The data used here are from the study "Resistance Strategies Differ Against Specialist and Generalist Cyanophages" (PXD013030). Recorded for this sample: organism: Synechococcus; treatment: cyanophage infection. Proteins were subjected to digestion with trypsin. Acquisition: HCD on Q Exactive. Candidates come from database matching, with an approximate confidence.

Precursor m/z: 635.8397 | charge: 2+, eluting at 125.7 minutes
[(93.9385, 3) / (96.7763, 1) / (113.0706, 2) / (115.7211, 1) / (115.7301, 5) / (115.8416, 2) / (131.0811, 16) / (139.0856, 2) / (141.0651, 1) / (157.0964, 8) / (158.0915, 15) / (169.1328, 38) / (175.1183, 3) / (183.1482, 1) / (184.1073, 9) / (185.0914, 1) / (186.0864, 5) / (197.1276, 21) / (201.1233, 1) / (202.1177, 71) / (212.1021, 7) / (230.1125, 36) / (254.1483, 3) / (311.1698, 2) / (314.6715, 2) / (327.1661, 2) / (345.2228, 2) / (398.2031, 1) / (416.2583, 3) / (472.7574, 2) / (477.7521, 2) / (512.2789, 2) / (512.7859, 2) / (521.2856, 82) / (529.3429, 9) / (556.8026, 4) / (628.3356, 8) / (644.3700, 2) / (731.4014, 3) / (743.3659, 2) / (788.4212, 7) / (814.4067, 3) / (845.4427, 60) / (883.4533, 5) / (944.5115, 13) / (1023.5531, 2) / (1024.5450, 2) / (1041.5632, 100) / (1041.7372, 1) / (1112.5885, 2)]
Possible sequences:
  (+57.02)-TAPVGGSDLAGLR	0.75
Observed mass: 1269.665 Da
Fragment annotation: 175.12 is y(1), 345.22 is y(3), 416.26 is y(4), 529.34 is y(5), 644.37 is y(6), 731.40 is y(7), 788.42 is y(8), 845.44 is y(9), 944.51 is y(10), 472.76 is y(10)^2, 1041.56 is y(11), 521.29 is y(11)^2, 556.80 is y(12)^2, 230.11 is b(2), 327.17 is b(3), 158.09 is y(1)-NH3, 1023.55 is y(11)-H2O, 1024.55 is y(11)-NH3, 512.28 is y(11)-H2O^2, 212.10 is b(2)-H2O, 131.08 is a(1), 202.12 is a(2), 157.10 is int VG, 169.13 is int PV-CO, 197.13 is int PV, 254.15 is int PVG, 311.17 is int PVGG, 398.20 is int PVGGS